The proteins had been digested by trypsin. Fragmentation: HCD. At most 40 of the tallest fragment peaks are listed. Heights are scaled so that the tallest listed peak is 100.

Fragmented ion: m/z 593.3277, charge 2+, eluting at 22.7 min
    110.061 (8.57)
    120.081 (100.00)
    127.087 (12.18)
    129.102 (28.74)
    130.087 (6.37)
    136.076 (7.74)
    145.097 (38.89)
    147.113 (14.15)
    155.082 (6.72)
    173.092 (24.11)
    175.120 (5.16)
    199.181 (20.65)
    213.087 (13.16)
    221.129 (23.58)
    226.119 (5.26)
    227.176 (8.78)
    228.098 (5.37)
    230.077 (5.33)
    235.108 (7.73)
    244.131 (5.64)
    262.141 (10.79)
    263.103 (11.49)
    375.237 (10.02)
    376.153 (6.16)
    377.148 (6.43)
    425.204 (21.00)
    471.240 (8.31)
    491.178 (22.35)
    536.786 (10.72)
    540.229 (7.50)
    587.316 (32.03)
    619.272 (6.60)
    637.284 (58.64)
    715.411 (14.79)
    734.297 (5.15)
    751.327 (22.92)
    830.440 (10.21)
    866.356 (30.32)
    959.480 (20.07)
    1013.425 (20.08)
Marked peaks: 587.316: y5, 199.181: a2, 959.480: y8, 715.411: y6, 536.786: y9^2, 830.440: y7, 375.237: y3, 227.176: b2, 175.120: y1
Leading candidate: ILEDKPDLSR
Estimated probability: 0.99
Formula: C51H88N14O18
Backbone bonds with an ion: 7 of 9
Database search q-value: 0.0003
Neutral mass: 1184.641 Da
Probable co-eluting peptide: ATFDNPDYDK/2 at m/z 593.26, with 147.113: y1, 173.092: b2, 262.141: y2, 425.204: y3, 540.229: y4, 637.284: y5, 751.327: y6, 866.356: y7, 1013.425: y8